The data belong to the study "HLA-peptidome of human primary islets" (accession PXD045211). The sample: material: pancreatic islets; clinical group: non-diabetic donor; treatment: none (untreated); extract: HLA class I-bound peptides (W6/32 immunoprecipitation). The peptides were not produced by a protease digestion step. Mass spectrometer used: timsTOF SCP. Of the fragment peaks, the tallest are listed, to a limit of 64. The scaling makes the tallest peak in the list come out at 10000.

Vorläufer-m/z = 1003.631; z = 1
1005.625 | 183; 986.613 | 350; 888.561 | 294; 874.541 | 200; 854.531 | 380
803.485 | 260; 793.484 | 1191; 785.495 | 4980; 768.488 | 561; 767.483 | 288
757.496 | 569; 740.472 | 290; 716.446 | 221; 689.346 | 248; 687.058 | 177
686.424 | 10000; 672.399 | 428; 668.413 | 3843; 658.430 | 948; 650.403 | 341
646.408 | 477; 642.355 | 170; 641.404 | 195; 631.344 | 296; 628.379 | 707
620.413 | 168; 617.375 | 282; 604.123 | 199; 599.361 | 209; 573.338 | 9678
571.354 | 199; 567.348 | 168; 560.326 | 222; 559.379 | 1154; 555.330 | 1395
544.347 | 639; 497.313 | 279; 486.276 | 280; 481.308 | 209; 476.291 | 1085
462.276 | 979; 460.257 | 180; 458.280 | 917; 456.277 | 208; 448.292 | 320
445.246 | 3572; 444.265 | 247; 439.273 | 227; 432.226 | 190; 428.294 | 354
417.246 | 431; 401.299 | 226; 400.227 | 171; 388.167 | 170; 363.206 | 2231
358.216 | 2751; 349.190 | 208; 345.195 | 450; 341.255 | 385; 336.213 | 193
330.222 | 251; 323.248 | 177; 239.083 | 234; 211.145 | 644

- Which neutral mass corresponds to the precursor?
  From (m/z − 1.00728) × 1 we get 1002.624 Da.

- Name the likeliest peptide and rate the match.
  PIFSKIVSL (prob. 99%)

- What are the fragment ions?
  211.145 = b2, 330.222 = a3, 341.255 = internal KIV, 345.195 = internal FSK-H2O, 358.216 = b3, 363.206 = internal FSK, 417.246 = a4, 428.294 = internal SKIV, 445.246 = b4, 476.291 = internal IFSK, 555.330 = b5-H2O, 559.379 = y5, 573.338 = b5, 646.408 = y6, 658.430 = a6, 668.413 = b6-H2O, 686.424 = b6, 757.496 = a7, 767.483 = b7-H2O, 785.495 = b7, 793.484 = y7, 888.561 = y8-H2O